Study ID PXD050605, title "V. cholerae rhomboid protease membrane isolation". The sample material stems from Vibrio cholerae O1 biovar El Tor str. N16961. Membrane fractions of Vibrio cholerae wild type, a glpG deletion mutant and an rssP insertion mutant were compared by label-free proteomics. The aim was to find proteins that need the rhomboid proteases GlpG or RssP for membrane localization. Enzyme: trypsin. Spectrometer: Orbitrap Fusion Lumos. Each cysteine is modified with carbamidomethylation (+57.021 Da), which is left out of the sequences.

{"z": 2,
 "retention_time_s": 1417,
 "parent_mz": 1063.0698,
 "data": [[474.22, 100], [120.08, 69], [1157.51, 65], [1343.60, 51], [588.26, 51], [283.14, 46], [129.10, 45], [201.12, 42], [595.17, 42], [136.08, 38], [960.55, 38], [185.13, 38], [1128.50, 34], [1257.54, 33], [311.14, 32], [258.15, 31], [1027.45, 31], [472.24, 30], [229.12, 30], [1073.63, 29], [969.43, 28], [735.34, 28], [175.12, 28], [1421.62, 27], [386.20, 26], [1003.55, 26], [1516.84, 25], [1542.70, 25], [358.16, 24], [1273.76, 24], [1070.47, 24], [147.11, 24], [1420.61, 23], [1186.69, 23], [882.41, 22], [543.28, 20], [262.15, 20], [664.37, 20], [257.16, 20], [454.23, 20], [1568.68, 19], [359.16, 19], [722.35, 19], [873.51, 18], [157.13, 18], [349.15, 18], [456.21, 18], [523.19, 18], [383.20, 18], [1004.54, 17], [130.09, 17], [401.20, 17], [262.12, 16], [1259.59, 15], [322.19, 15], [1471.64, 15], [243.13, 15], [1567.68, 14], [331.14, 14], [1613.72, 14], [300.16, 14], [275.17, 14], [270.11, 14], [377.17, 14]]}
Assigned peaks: immonium F (120.08) | y(1) (175.12) | b(2) (262.12) | b(3)-H2O (331.14) | b(3) (349.15) | y(8) (873.51) | y(9) (960.55) | y(10) (1073.63) | y(11) (1186.69) | y(12) (1273.76) | y(14) (1516.84)
Peptide candidates:
1. FNSFINESLLSGAIDTLKR - confident
Elemental formula: C95H153N25O30
Calculated mass: 2124.1215 Da
Share of listed intensity explained: 17%
Bonds covered: 9 of 18
Source protein: 6,7-dimethyl-8-ribityllumazine synthase (ribH, Q9KPU4)
Position in protein: 22-40
Protein's organism: Vibrio cholerae
Neutral mass: 2124.125 Da
Stretches of unproven order: F1-N2, F4-I5, N6-E7, G12-K18